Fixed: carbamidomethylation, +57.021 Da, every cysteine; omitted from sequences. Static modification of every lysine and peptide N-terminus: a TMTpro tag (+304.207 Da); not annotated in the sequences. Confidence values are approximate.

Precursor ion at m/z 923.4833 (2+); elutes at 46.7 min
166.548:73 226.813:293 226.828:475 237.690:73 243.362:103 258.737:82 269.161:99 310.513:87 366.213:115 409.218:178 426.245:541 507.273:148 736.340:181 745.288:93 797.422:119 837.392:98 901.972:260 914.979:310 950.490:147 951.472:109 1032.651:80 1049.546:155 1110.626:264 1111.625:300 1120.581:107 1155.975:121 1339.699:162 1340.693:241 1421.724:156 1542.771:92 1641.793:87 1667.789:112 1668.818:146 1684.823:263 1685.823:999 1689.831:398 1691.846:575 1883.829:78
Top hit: SDNDTIVAQATPPGR (99%)
Formula: C71[13C]7H129N21[15N]2O28; Monoisotopic mass: 1844.9553 Da; Share of listed intensity explained: 35%; Bonds covered: 6 of 14; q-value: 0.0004; Precursor neutral mass: 1844.952 Da; Residues the ladder does not order: S1-D2, N3-D4, I6-V7, Q9-T11, P12-R15
Interpreted peaks:
mz,ion
409.218,y4-NH3
426.245,y4
507.273,b2
736.340,b4
797.422,y8
837.392,b5
914.979,parent-NH3^2
1049.546,b7
1110.626,y11
1111.625,y11 iso1
1120.581,b8
1339.699,y13
1340.693,y13 iso1

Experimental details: Proteolysis was carried out with trypsin. The instrument was Orbitrap Fusion Lumos.